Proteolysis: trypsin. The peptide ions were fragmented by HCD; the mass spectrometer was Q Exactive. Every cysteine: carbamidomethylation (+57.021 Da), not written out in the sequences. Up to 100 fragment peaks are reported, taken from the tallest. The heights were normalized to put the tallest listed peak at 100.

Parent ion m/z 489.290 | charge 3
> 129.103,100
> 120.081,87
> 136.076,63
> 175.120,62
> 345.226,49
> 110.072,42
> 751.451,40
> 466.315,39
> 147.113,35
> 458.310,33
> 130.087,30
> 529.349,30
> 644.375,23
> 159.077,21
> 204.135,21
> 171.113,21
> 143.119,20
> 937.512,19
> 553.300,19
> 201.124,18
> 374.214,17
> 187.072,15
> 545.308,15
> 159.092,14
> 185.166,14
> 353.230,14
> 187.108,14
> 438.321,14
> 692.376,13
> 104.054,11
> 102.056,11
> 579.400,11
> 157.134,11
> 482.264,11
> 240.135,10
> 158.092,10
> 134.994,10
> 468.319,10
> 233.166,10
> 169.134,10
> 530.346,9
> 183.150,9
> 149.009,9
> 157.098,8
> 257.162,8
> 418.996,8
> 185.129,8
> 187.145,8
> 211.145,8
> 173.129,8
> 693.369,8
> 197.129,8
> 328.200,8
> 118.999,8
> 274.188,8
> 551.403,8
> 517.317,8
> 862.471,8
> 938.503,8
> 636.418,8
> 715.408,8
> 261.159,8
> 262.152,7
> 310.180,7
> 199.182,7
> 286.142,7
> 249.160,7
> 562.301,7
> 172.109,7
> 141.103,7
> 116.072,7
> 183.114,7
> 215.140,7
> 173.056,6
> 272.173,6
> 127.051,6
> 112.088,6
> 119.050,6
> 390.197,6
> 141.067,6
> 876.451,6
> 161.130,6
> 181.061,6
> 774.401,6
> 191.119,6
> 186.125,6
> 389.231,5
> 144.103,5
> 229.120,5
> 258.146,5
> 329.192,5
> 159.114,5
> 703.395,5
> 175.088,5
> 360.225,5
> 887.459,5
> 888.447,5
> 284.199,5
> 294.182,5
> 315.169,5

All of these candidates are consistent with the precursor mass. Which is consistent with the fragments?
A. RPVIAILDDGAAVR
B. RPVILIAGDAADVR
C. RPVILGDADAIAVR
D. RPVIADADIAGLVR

Candidate C: RPVILGDADAIAVR. Count of matched b and y ions: 5 for A, 6 for B, 14 for C and 4 for D.

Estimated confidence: 99%
Fragment ions:
- 112.088: imm R-NH3
- 158.092: y1-NH3
- 175.120: y1
- 257.162: y2-NH3
- 274.188: y2
- 284.199: internal ILG
- 286.142: internal LGD
- 328.200: y3-NH3
- 345.226: y3
- 353.230: b3
- 438.321: a4
- 458.310: y4
- 466.315: b4
- 529.349: y5
- 551.403: a5
- 579.400: b5
- 636.418: b6
- 644.375: y6
- 715.408: y7
- 751.451: b7
- 887.459: y9
- 937.512: b9